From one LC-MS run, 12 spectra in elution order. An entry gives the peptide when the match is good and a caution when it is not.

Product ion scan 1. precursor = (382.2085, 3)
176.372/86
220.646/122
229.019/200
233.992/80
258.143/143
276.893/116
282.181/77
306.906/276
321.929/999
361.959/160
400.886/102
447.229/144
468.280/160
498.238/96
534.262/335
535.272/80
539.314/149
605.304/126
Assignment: KEPIAASTNRG picked at isotope +1
Confidence: 99%
Molecular formula: C47H82N16O17
Bonds covered: 5 of 10
Source protein: Spectrin alpha chain, non-erythrocytic 1 (SPTAN1, Q13813)
Residues: 803-813
Stretches of unproven order: K1-E2, P3-I4, T8-G11
Interpreted peaks: y4 (447.229) | y5 (534.262) | y6 (605.304) | b2 (258.143) | b4 (468.280) | b5 (539.314) | PIA internal (282.181)

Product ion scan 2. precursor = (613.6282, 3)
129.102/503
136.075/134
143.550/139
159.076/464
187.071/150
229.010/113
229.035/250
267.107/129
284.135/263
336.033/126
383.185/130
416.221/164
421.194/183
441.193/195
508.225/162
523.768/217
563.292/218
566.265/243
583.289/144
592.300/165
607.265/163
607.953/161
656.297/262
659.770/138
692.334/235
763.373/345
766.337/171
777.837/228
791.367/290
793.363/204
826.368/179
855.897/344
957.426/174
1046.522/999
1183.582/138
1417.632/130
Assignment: KESSSHHP[Oxidation]GIAEFPSRG
Confidence: 70%
Interpreted peaks: y4 (416.221) | y5 (563.292) | y6 (692.334) | y7 (763.373) | y10 (1046.522) | y10^2+ (523.768) | y11 (1183.582) | y11^2+ (592.300) | y15^2+ (791.367) | y16^2+ (855.897) | b6 (656.297) | b7 (793.363) | y11-H2O^2+ (583.289) | parent-NH3^3+ (607.953)

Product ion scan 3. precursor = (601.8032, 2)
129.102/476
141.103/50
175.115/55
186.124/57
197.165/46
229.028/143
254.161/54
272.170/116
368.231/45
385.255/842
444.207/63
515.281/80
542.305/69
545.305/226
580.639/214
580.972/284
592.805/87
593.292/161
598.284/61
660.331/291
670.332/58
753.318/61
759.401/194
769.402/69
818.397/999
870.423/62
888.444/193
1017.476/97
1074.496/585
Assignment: KGEEVDVARAE
Confidence: 99%
Molecular formula: C49H83N15O20
Bonds covered: 6 of 10
Source protein: N(G),N(G)-dimethylarginine dimethylaminohydrolase 1 (DDAH1, O94760)
Residues: 34-44
Specificity: one end was not made by the enzyme
Stretches of unproven order: V7-E11
Interpreted peaks: y5 (545.305) | y6 (660.331) | y7 (759.401) | y8 (888.444) | y9 (1017.476) | y10 (1074.496) | b2 (186.124) | b4 (444.207) | y8-H2O (870.423) | parent-H2O^2+ (592.805) | parent-NH3^2+ (593.292)

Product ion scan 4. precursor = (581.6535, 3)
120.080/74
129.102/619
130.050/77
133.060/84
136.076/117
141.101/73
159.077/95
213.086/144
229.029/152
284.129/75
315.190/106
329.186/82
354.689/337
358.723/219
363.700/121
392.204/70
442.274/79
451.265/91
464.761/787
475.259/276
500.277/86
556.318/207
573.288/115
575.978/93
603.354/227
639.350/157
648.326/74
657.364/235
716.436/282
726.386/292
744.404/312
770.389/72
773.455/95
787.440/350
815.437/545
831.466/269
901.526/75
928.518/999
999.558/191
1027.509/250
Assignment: RLATNTSAPDLKNVRS
Confidence: 99%
Molecular formula: C72H127N25O25
Bonds covered: 9 of 15
Source protein: Microtubule-associated protein 4 (MAP4, P27816)
Residues: 922-937
Specificity: one end was not made by the enzyme
Stretches of unproven order: R1-T4, N13-S16
Interpreted peaks: y4 (475.259) | y5 (603.354) | y6 (716.436) | y6^2+ (358.723) | y7 (831.466) | y8 (928.518) | y8^2+ (464.761) | y9 (999.558) | y9^2+ (500.277) | b4 (442.274) | b5 (556.318) | b6 (657.364) | b6^2+ (329.186) | b7 (744.404) | b8 (815.437) | b10 (1027.509) | b6-H2O (639.350) | b7-H2O (726.386) | b7-H2O^2+ (363.700) | a8 (787.440) | parent-NH3^3+ (575.978) | SA internal (159.077) | PD internal (213.086)

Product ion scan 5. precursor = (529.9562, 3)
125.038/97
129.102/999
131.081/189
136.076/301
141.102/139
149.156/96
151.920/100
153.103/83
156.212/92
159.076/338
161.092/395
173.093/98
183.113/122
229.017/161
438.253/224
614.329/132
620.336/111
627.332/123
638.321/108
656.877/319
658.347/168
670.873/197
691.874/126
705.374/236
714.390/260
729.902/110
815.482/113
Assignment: KAIEKN[Deamidated]LKEDGISAA
Confidence: 80%
Interpreted peaks: y2 (161.092) | y12^2+ (638.321) | b11^2+ (614.329) | b12^2+ (670.873) | b13^2+ (714.390) | b2-NH3 (183.113)

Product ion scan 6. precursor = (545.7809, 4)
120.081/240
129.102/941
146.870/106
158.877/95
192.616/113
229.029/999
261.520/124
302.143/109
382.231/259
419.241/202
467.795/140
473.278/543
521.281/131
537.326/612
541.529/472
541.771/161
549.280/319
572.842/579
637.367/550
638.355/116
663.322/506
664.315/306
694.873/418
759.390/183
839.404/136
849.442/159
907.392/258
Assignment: FRSSANEDEAKAETIRSLR
Confidence: 90%
Molecular formula: C90H150N30O33
Bonds covered: 7 of 18
Source protein: Synapsin-2 (SYN2, Q92777)
Residues: 555-573
Specificity: one end was not made by the enzyme
Stretches of unproven order: F1-A5, A12-R19
Interpreted peaks: y8^2+ (473.278) | y9^2+ (537.326) | y10^2+ (572.842) | y10^3+ (382.231) | y11^2+ (637.367) | y12^2+ (694.873) | b5 (549.280) | b6 (663.322) | b8 (907.392) | a5 (521.281) | parent-NH3^4+ (541.529) | immonium F (120.081)

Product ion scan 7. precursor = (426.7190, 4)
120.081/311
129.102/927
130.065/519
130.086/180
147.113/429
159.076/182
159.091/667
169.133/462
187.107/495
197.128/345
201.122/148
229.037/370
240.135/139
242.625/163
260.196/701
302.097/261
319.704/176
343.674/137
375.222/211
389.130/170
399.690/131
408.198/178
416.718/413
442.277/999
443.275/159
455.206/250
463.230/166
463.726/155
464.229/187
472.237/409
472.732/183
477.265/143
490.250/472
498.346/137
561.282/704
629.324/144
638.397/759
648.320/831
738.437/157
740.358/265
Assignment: KEKN[Deamidated]QWQLSADDLK
Confidence: 75%
Alternative assignments: KEKNQ[Deamidated]WQLSADDLK - 20%
Source protein: 2',3'-cyclic-nucleotide 3'-phosphodiesterase (CNP, P09543)
Residues: 162-175
Interpreted peaks under the best match: y1 (147.113) | y2 (260.196) | y3 (375.222) | y4 (490.250) | y5 (561.282) | y6 (648.320) | b5 (629.324) | b7^2+ (472.237) | y1-H2O (129.102) | y1-NH3 (130.086) | b2-H2O (240.135) | b4-NH3^2+ (242.625) | b6-NH3^2+ (399.690) | b7-H2O^2+ (463.230) | b7-NH3^2+ (463.726) | SA internal (159.076) | LS internal (201.122) | ADD internal (302.097) | SADD internal (389.130) | immonium W (159.091)

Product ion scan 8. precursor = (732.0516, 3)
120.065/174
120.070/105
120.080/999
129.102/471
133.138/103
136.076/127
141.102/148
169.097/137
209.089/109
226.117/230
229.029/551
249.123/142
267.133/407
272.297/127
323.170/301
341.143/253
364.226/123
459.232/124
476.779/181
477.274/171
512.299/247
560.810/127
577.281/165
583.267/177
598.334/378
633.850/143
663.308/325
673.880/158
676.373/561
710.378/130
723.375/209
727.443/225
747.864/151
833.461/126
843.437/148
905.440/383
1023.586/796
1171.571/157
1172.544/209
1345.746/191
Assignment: KVK[Carbamidomethyl]ATAAPAGAPPQPQDLEFT
Confidence: 30%
Interpreted peaks: y1 (120.065) | y2 (267.133) | y10 (1171.571) | b7 (727.443) | b7^2+ (364.226) | b10^2+ (476.779) | b11 (1023.586) | b11^2+ (512.299) | b14 (1345.746) | b17^2+ (843.437) | y2-H2O (249.123) | PAG internal (226.117) | PPQ internal (323.170) | PQD internal (341.143) | PQDLE internal (583.267) | PPQPQD internal (663.308) | immonium F (120.080)

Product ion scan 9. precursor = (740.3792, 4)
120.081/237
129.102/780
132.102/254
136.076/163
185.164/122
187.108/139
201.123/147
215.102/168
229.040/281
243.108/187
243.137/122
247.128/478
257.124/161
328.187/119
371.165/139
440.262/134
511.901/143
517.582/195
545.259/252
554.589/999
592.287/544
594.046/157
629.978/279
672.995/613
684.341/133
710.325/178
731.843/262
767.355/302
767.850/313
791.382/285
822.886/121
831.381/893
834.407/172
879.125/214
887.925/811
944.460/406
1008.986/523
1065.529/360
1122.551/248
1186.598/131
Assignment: KNPPSARN[Deamidated]GGHETDAQILELNQQLVDL
Confidence: 75%
Alternative assignments: KN[Deamidated]PPSARNGGHETDAQILELNQQLVDL - 10%
Source protein: Microtubule-associated protein RP/EB family member 3 (MAPRE3, Q9UPY8)
Residues: 186-212
Interpreted peaks under the best match: y1 (132.102) | y2 (247.128) | b14^2+ (731.843) | b15^2+ (767.355) | b15^3+ (511.901) | b16^2+ (831.381) | b16^3+ (554.589) | b17^2+ (887.925) | b17^3+ (592.287) | b18^2+ (944.460) | b18^3+ (629.978) | b19^2+ (1008.986) | b19^3+ (672.995) | b20^2+ (1065.529) | b21^2+ (1122.551) | b22^2+ (1186.598) | b22^3+ (791.382) | y3-H2O (328.187) | VD-CO internal (187.108) | VD internal (215.102) | NQ internal (243.108) | QQ internal (257.124) | NQQ internal (371.165) | b15^2+ M+1 (767.850)

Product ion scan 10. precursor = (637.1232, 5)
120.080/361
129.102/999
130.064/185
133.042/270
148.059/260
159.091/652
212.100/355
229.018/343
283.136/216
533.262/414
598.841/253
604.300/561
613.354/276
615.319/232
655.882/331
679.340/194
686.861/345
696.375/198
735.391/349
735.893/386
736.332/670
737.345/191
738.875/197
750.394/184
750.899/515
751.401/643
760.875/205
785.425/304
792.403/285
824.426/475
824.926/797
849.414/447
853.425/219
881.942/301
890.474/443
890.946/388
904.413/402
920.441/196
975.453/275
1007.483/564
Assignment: KKVADALTNAVAHVDDMPNALSALSDLHAH[Carbamidomethyl]
Confidence: 15%
Alternative assignments: KKVADALTNAVAHVDDMPNALSALSDLH[Carbamidomethyl]AH - 15%; KKVADALTNAVAHVDDMPNALSALSD[Carbamidomethyl]LHAH - 5%
Interpreted peaks under the best match: y6 (736.332) | y7 (849.414) | y8 (920.441) | y9 (1007.483) | b2^2+ (129.102) | b6 (613.354) | b16^2+ (824.926) | b17-NH3^2+ (881.942) | PNA internal (283.136)

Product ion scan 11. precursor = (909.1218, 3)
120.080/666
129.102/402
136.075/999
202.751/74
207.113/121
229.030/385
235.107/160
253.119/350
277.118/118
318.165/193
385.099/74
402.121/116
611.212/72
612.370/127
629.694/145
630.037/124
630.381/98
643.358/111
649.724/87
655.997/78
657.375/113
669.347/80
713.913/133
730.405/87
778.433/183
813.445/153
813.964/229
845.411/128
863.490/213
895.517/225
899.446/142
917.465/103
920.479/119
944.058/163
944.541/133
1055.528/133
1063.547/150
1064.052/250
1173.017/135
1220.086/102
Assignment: KQEIIKTTEQ[Deamidated]LIEAVNNGDFEAYA
Confidence: 75%
Alternative assignments: KQ[Deamidated]EIIKTTEQLIEAVNNGDFEAYA - 5%
Interpreted peaks under the best match: y2 (253.119) | b5 (612.370) | b11^2+ (657.375) | b12^2+ (713.913) | b13^2+ (778.433) | b14^2+ (813.964) | b15^2+ (863.490) | b19^2+ (1063.547) | y2-H2O (235.107) | b2-H2O^2+ (120.080) | FE internal (277.118) | immonium Y (136.075) | b19^2+ M+1 (1064.052)

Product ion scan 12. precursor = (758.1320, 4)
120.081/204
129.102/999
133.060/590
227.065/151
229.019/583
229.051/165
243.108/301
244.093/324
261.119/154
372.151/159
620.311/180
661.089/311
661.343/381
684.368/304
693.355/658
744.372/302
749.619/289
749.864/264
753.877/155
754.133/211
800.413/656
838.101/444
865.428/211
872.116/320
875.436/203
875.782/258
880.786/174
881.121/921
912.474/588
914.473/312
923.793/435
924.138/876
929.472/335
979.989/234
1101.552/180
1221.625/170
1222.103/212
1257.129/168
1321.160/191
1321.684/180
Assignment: KAQLQDLN[Deamidated]DRFASFIERVHELEQQN
Confidence: 60%
Alternative assignments: KAQLQDLNDRFASFIERVHELEQQN picked at isotope +1 - 15%; KAQLQDLNDRFASFIERVHELEQ[Deamidated]QN - 5%
Interpreted peaks under the best match: y1 (133.060) | y2 (261.119) | b6 (684.368) | b8 (912.474) | b20^3+ (800.413) | b21^3+ (838.101) | b22^2+ (1321.160) | b22^3+ (881.121) | b23^3+ (923.793) | y2-H2O (243.108) | y2-NH3 (244.093) | y3-NH3 (372.151) | y20-H2O^2+ (1222.103) | parent-NH3^4+ (753.877) | immonium F (120.081) | parent-NH3^4+ M+1 (754.133)

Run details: Organism(s): Homo sapiens. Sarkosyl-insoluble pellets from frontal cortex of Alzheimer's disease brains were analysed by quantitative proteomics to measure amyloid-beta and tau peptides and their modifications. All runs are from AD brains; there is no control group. Conditions of this sample: material: frontal cortex; clinical group: Alzheimer's disease. For digestion, Lys-N was used. MS/MS on Orbitrap Eclipse, fragmentation by HCD.